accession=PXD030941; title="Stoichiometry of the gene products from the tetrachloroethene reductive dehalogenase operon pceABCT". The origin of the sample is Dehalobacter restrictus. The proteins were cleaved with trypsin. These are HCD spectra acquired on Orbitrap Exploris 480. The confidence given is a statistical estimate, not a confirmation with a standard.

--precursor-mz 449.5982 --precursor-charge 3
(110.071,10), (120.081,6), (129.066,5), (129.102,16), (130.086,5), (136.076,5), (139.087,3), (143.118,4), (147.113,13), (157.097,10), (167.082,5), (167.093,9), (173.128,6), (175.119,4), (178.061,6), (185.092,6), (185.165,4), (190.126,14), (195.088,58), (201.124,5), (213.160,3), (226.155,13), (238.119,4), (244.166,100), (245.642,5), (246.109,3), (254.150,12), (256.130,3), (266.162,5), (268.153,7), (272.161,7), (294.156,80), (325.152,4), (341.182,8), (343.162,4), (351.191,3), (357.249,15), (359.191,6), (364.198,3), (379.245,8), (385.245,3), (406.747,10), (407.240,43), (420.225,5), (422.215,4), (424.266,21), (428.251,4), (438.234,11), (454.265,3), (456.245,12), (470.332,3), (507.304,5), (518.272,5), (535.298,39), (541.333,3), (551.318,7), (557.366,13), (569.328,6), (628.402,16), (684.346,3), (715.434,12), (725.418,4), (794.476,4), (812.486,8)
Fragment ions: {"y1+ +K": 147.113, "y2+ +P": 244.166, "y3+ +I": 357.249, "y4+ +L": 470.332, "y5+ +S": 557.366, "y6+ +A": 628.402, "y7+ +S": 715.434, "y8+ +P": 812.486, "y8++": 406.747, "b2+ +GH": 195.088, "b3+ +V": 294.156, "b4+ +I": 407.240, "b5+ +Q": 535.298, "b5++": 268.153, "y1-H2O+": 129.102, "y1-NH3+": 130.086, "y2-H2O+": 226.155, "y8-H2O+": 794.476, "b5-NH3+": 518.272, "b7-H2O++": 351.191, "a2+": 167.093, "a3+": 266.162, "a4+": 379.245, "a5+": 507.304, "PS-CO internal": 157.097, "PS-H2O internal": 167.082, "SL-CO internal": 173.128, "PS internal": 185.092, "VI-CO internal": 185.165, "SL internal": 201.124, "VI internal": 213.160, "PSA-H2O internal": 238.119, "SAS internal": 246.109, "ASL-H2O internal": 254.150, "PSA internal": 256.130, "ASL internal": 272.161, "PSAS internal": 343.162, "SASL internal": 359.191, "ASLI internal": 385.245, "PSASL internal": 456.245, "PSASLI internal": 569.328, "H immonium": 110.071}
Candidate sequences:
1) GHVIQPSASLIPK: 0.99
Modified residues: none; Calculated mass: 1345.7718 Da; Mass error: +0.7 ppm; Matched intensity: 82%; Backbone bonds with an ion: 11 of 12; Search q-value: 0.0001; Protein match: Alanine--tRNA ligase (alaS, A0A857DI90); Stretches of unproven order: G1-H2